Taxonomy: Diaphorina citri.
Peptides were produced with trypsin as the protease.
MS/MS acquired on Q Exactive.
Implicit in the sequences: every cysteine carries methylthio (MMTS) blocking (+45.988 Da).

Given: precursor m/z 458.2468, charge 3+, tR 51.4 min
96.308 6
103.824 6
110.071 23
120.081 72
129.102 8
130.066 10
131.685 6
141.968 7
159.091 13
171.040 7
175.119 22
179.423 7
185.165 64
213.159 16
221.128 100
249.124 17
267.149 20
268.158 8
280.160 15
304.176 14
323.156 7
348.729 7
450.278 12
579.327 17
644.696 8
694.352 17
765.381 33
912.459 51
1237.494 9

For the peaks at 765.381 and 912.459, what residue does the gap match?
That is a gap of 147.078, so it matches phenylalanine (F) (residue mass 147.068).

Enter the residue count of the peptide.
Its length is 11 residues.

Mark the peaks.
175.12: y(1); 450.28: y(3); 579.33: y(4); 694.35: y(5); 765.38: y(6); 912.46: y(7); 213.16: b(2); 185.17: a(2); 221.13: TF-CO internal; 249.12: TF internal; 120.08: immonium F

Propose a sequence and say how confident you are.
LVTFFADEFKR, very high